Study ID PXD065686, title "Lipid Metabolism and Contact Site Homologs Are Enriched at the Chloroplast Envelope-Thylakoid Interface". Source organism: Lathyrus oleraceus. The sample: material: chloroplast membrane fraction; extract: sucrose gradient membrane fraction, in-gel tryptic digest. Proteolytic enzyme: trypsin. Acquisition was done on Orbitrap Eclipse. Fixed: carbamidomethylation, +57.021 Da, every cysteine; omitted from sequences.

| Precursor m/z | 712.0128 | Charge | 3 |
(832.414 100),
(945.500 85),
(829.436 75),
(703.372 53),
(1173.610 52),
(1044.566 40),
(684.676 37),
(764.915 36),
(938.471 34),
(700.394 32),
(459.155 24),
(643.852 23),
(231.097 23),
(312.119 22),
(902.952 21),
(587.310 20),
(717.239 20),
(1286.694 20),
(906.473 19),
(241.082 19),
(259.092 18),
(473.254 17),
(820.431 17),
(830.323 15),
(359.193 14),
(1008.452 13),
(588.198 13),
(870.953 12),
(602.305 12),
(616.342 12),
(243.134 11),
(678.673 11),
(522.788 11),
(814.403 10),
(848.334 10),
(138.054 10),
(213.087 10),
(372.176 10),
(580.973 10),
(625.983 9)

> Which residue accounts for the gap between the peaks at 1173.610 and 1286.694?
The step is 113.084; leucine or isoleucine (L/I) has residue mass 113.084 and matches it.

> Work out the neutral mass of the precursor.
2133.017 Da, which is the difference m/z − 1.00728 multiplied by 3.

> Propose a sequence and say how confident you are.
EEAM[Oxidation]EELIEVIESTRPDK, very strong, 99%

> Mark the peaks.
y3 = 359.193, y5 = 616.342, y6 = 703.372, y7 = 832.414, y8 = 945.500, y8 2+ = 473.254, y9 = 1044.566, y9 2+ = 522.788, y10 = 1173.610, y10 2+ = 587.310, y11 = 1286.694, y11 2+ = 643.852, y12 2+ = 700.394, y13 2+ = 764.915, y14 2+ = 829.436, y15 2+ = 902.952, y15 3+ = 602.305, y16 2+ = 938.471, y16 3+ = 625.983, b2 = 259.092, b7 = 848.334, y7-H2O = 814.403, y14-H2O 2+ = 820.431, y15-CH4SO 2+ = 870.953, y16-CH4SO 2+ = 906.473, b2-H2O = 241.082, b3-H2O = 312.119, b4-H2O = 459.155, b5-H2O = 588.198, b6-H2O = 717.239, b7-H2O = 830.323, a2 = 231.097, PD internal = 213.087, EL internal = 243.134, EEL internal = 372.176